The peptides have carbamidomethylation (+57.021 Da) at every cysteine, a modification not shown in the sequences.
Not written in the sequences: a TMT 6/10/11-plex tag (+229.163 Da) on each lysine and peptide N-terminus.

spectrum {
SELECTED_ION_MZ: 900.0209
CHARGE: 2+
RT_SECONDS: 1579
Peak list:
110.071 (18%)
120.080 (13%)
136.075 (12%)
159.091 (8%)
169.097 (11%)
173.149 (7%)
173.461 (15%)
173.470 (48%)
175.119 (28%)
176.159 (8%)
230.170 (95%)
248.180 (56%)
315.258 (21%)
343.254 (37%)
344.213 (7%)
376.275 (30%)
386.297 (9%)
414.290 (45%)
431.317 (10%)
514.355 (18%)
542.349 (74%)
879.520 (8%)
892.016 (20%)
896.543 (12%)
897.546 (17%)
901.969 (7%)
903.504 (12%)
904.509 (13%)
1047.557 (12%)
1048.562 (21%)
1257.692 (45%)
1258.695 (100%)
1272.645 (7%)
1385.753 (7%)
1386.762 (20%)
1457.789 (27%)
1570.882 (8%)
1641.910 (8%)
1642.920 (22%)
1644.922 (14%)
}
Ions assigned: {"tag ion": 230.170, "b3": 542.349, "b2": 414.290, "y12": 1257.692, "b1": 343.254, "y1": 175.119, "a1": 315.258, "a3": 514.355, "imm. F": 120.080, "y8 13C": 904.509, "y10": 1047.557, "y8": 903.504, "b7": 896.543, "a2": 386.297, "b7-NH3": 879.520, "y13": 1385.753}
Proposed peptide: LAQPLGSPTLAAQFR - 0.90
Modified residues: only the fixed ones
Chemical formula: C79[13C]4H136N21[15N]O22
Theoretical neutral mass: 1798.0304 Da
Error: -1.8 ppm
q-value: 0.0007
Organism: Chaetomium thermophilum
Measured neutral mass: 1798.027 Da
Order taken from the database: P4-L5, G6-S7, P8-F14

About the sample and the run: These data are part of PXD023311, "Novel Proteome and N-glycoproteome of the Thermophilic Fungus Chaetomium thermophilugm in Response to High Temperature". The sample derives from Thermochaetoides thermophila. Sample conditions: strain: CGMCC 3.17990; material: mycelium; medium: CCM medium; time: 3 days growth; temperature: 30, 50 and 55 °C mixed in one TMT set; fraction: 16. The protease here was trypsin. Fragment spectra were generated by HCD and measured on Q Exactive Plus.